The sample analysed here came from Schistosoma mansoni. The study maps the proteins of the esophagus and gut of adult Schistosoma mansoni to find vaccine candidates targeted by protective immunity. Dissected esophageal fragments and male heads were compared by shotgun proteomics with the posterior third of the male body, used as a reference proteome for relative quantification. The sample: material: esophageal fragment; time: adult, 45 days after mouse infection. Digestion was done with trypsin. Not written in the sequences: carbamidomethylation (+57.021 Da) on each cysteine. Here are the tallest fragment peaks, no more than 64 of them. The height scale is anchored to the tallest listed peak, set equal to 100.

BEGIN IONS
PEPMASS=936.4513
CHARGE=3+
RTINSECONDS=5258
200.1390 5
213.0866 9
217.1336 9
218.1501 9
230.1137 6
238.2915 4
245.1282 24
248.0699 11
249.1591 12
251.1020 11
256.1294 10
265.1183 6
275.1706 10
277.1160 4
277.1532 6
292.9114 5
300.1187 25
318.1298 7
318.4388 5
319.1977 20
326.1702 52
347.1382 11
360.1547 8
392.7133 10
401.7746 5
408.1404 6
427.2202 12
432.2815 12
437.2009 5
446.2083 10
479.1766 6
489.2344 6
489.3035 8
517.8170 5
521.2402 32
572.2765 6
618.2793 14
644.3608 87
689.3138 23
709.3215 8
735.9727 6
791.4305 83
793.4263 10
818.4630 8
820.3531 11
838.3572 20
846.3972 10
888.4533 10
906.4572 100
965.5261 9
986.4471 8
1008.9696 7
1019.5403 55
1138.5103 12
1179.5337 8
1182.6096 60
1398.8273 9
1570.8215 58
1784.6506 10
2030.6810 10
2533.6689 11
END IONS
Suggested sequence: STEPFFEPIDYEAVYLDFPDLTAK, 0.90
Modifications: none | Molecular formula: C133H187N25O42 | Calculated monoisotopic mass: 2806.3265 Da | Error: +2.0 ppm | Backbone bonds with an ion: 11 of 23 | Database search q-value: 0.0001
Annotation:
200.1390 y2-H2O
213.0866 PD internal
217.1336 PF-CO internal
218.1501 y2
245.1282 PF internal
249.1591 YL-CO internal
277.1160 FE internal
277.1532 YL internal
300.1187 b3-H2O
318.1298 b3
319.1977 y3
326.1702 PID internal
360.1547 DFP internal
408.1404 DYE internal
427.2202 PDLT internal
432.2815 y4
479.1766 DYEA internal
489.2344 PIDY internal
521.2402 EPFF internal
618.2793 PIDYE internal
644.3608 y6
689.3138 PIDYEA internal
709.3215 b6
791.4305 y7
820.3531 b7-H2O
838.3572 b7
888.4533 y8-H2O
906.4572 y8
1019.5403 y9
1182.6096 y10
Likely interfering peptide: SCVVVSGATTAIEIAEQQFTEVTIGAK/3 at m/z 937.15, with b2 248.0699, y3 275.1706, b3 347.1382, b4 446.2083, y5 489.3035, y8 818.4630, y9 965.5261